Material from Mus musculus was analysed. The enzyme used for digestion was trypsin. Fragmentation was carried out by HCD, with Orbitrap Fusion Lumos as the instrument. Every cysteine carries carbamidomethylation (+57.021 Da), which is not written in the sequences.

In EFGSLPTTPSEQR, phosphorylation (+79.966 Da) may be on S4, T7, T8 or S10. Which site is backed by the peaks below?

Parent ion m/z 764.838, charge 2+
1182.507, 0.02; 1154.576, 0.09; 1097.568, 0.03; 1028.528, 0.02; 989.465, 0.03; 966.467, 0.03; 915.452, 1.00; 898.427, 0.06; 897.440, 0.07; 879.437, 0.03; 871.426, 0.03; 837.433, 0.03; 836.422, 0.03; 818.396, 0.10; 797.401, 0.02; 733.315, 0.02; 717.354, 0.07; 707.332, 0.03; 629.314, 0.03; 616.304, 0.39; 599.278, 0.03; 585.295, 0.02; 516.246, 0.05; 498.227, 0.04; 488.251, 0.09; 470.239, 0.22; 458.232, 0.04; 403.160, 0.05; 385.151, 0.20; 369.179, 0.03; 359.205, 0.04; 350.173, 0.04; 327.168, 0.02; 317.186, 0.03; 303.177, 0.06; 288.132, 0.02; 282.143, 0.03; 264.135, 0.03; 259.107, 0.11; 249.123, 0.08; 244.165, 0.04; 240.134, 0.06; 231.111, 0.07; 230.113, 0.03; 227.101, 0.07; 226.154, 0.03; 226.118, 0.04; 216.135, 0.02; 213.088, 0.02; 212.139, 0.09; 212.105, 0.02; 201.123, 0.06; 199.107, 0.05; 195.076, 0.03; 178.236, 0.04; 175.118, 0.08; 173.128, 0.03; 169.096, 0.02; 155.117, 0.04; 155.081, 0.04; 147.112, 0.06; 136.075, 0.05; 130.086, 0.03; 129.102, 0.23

Localization to S4 is in line with y8^2 at 458.232, y7 at 818.396 and y8 at 915.452; localization to T7 is not. Compatible with y6 at 717.354, y7 at 818.396 and y8 at 915.452: S4. Not compatible: T8. The modification must be on S4, not on S10, to fit y5 at 616.304, y7 at 818.396 and y8 at 915.452. The site is S4: EFGS[Phospho]LPTTPSEQR.

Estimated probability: 99%
Explained peaks:
mz,ion
175.12,y1
199.11,internal PT
249.12,a2
259.11,b2-H2O
303.18,y2
350.17,y6-H2O^2
403.16,b4-H3PO4
458.23,y8^2
516.25,b5-H3PO4
599.28,y5-NH3
616.30,y5
717.35,y6
818.40,y7
897.44,y8-H2O
898.43,y8-NH3
915.45,y8
1028.53,y9
1097.57,y10-H3PO4
1154.58,y11-H3PO4